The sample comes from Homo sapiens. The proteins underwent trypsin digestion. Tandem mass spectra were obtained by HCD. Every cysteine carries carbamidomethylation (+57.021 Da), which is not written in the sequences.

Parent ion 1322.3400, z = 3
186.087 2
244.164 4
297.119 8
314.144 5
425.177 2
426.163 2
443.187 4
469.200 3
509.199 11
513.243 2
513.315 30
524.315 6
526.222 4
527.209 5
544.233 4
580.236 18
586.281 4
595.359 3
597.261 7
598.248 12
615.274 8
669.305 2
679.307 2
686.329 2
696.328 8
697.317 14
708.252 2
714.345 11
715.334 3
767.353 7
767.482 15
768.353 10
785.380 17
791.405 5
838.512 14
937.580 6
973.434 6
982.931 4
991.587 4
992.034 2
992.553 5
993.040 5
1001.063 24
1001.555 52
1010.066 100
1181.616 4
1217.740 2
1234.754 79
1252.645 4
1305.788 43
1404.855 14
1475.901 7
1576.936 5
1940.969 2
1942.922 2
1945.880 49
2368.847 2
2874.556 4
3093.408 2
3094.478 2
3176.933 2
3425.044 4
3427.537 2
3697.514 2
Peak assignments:
  244.164 y2+ +PK
  767.482 y7+
  838.512 y8+ +A
  937.580 y9+ +V
  1234.754 y12+ +PSL
  1305.788 y13+ +A
  1404.855 y14+ +V
  1475.901 y15+ +A
  1576.936 y16+ +T
  1010.066 y20++
  1945.880 b17+
  973.434 b17++
  1217.740 y12-NH3+
  1001.063 y20-H2O++
  1001.555 y20-NH3++
  186.087 internal AN
  314.144 internal QGQ
  443.187 internal QGQE
  524.315 internal PALNK
Possible peptides: {"FFDANYDGKDYDPVAARQGQETAVAPSLVAPALNKPK isolated at M+1": "probable"}
Modifications: none; Theoretical neutral mass: 3962.9803 Da; Matched intensity: 63%; Backbone bonds with an ion: 10 of 36; Source protein: Microtubule-associated protein RP/EB family member 1 (MAPRE1, Q15691); Stretches of unproven order: F1-R17, Q18-E21, P26-L28, P31-K35, P36-K37